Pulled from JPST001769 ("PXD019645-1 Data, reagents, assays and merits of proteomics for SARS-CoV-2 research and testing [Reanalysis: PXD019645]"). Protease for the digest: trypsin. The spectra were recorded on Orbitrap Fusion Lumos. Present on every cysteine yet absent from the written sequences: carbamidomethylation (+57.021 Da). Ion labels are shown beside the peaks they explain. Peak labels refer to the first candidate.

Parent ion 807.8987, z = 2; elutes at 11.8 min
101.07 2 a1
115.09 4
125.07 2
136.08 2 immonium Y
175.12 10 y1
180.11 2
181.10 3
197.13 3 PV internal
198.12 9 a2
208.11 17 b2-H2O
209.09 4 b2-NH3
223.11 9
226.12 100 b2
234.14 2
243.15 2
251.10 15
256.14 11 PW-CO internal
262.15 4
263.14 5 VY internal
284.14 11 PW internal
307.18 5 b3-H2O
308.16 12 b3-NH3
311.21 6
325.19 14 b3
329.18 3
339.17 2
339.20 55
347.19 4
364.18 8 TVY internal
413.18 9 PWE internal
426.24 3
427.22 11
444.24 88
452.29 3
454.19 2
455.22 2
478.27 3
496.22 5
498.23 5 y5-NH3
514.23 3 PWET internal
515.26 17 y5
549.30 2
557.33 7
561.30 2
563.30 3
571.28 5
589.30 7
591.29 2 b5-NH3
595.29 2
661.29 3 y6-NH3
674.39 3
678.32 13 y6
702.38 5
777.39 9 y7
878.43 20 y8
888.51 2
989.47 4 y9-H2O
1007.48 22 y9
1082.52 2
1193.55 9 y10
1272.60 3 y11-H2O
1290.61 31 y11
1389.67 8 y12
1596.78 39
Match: QPVPWETVYPGADR
Assignment confidence: 99%
Elemental formula: C74H107N19O22
Theoretical neutral mass: 1613.7838 Da
Intensity explained: 54%
Backbone bonds with an ion: 9 of 13
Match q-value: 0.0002
Measured neutral mass: 1613.783 Da